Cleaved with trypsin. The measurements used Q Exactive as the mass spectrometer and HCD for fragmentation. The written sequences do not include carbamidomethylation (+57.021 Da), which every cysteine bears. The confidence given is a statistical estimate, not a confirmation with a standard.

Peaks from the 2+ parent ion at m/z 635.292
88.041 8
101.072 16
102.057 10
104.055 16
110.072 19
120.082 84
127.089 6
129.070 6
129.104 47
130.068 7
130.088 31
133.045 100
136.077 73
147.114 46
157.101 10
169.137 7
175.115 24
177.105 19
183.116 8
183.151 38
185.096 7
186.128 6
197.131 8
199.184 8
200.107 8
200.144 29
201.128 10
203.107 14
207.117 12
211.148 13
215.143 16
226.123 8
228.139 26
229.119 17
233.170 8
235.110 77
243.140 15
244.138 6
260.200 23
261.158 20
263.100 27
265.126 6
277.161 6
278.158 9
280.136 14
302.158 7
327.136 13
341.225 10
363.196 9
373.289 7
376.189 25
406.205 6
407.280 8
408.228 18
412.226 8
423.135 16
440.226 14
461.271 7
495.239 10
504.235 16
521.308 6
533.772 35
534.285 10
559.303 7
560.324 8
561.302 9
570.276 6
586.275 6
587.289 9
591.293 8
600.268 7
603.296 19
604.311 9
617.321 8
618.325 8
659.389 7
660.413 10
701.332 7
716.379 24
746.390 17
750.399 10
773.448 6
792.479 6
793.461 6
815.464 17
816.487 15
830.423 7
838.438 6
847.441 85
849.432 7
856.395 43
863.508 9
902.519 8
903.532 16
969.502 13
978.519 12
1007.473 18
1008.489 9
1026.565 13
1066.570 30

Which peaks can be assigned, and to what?
* 147.114 = y1
* 261.158 = y2
* 408.228 = y3
* 521.308 = y4
* 750.399 = y6
* 847.441 = y7
* 1007.473 = y8
* 504.235 = y8++
* 263.100 = b2
* 423.135 = b3
* 129.104 = y1-H2O
* 130.088 = y1-NH3
* 618.325 = y5-NH3
* 830.423 = y7-NH3
* 495.239 = y8-H2O++
* 88.041 = a1
* 235.110 = a2
* 587.289 = int(PDNLF)
* 701.332 = int(PDNLFN)
* 120.082 = F immonium
* 133.045 = C(cam) immonium

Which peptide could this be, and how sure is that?
- DFCPDNLFNK | 99%